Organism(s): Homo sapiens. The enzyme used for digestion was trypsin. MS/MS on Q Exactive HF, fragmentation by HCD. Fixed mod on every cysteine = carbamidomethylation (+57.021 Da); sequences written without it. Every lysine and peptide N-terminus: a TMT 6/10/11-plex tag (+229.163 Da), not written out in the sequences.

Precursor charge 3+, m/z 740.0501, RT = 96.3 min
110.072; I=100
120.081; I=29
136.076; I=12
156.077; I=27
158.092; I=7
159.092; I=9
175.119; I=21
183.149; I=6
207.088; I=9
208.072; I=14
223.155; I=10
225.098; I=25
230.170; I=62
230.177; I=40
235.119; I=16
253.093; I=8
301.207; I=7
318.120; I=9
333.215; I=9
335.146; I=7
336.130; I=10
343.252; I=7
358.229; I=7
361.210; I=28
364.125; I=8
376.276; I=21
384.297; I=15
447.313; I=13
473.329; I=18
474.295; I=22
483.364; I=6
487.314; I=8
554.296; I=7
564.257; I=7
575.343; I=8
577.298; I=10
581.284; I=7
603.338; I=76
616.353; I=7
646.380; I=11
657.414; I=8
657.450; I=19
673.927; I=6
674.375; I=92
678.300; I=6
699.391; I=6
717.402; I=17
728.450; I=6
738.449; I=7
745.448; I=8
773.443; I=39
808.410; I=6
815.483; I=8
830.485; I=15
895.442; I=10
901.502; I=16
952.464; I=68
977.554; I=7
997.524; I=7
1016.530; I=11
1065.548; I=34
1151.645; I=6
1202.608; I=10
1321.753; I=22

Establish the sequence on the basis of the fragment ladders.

Taking the precursor at m/z 740.0501 with its charge of 3+, we get a neutral mass of 2217.128 Da.

Start at 19.018 (water plus a proton) and follow the y series from the C-terminus:
y1 175.119: +156.101 = R
y? 581.284: +406.165 = residues not identified by this step
y? 808.410: +227.126 = a gap that may be A + R, or L/I + N, or Q + V (this step gives no order)
y? 895.442: +87.032 = S
y? 952.464: +57.022 = G
y? 1065.548: +113.084 = L/I
y? 1202.608: +137.060 = H
The last y ion falls 1015.53 short of MH+, which corresponds to residues not identified by this step

b ions: N-terminus first, starting mass one proton (1.007):
b1 361.210: +360.203 = M with the terminal +229.16
b2 474.295: +113.085 = L/I
b3 603.338: +129.043 = E
b4 674.375: +71.037 = A
b5 773.443: +99.068 = V
b6 901.502: +128.059 = Q
b7 1016.530: +115.028 = possibly D

That gives MLEAVQ<gap 115.028>HLGS<gap 227.126><gap 406.165>R; these steps do not settle the rest. Read L as L or I.

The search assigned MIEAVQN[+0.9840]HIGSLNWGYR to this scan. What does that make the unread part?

115.028 Da is N[+0.9840], whose residues add up to 115.027.
227.126 Da is LN, whose residues add up to 227.127.
406.165 Da is WGY, whose residues add up to 406.164.
Peptide mass: 2217.120 Da (calculated).

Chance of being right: 0.98
Marked peaks:
* 110.072 = H immonium
* 136.076 = Y immonium
* 158.092 = y1-NH3
* 159.092 = W immonium
* 175.119 = y1
* 225.098 = internal N[+0.9840]H-CO
* 230.170 = whole tag
* 253.093 = internal N[+0.9840]H
* 333.215 = a1
* 361.210 = b1
* 474.295 = b2
* 564.257 = y4-NH3
* 575.343 = a3
* 577.298 = b8++
* 581.284 = y4
* 603.338 = b3
* 646.380 = a4
* 674.375 = b4
* 678.300 = y5-NH3
* 745.448 = a5
* 773.443 = b5
* 808.410 = y6
* 895.442 = y7
* 901.502 = b6
* 952.464 = y8
* 1016.530 = b7
* 1065.548 = y9
* 1202.608 = y10